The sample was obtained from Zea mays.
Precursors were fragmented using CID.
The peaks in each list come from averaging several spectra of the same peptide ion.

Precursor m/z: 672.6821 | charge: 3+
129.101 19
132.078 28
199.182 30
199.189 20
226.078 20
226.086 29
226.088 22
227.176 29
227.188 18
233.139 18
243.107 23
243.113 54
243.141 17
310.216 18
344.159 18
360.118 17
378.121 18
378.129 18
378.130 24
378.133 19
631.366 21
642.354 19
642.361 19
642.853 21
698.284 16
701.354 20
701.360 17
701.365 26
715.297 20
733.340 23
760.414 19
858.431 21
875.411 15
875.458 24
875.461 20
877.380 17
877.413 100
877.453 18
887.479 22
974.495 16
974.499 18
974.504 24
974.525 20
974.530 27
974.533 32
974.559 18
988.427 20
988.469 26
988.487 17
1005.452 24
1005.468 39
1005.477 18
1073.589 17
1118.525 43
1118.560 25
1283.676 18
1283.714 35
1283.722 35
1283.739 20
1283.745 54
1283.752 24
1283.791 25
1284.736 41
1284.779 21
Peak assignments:
226.086,b2-NH3+
243.107,b2+
243.141,y4-H2O++
310.216,internal PLV
344.159,b3+
360.118,internal TEM[Oxidation]-H2O
378.133,internal TEM[Oxidation]
631.366,y5+
642.361,y11++
642.853,y11++ iso1
715.297,b6-H2O+
733.340,b6+
760.414,y6+
858.431,y7-NH3+
875.458,y7+
877.413,b15-NH3++
887.479,y15++
974.525,y8+
1073.589,y9+
1283.722,y11+
Peptide: NQTEM[Oxidation]IPLVVDEKQEKV
Certainty: 99%
PTMs: oxidation on M5
Monoisotopic mass: 2015.0245 Da
Stretches of unproven order: N1-Q2, E4-I6, P7-L8, K13-V17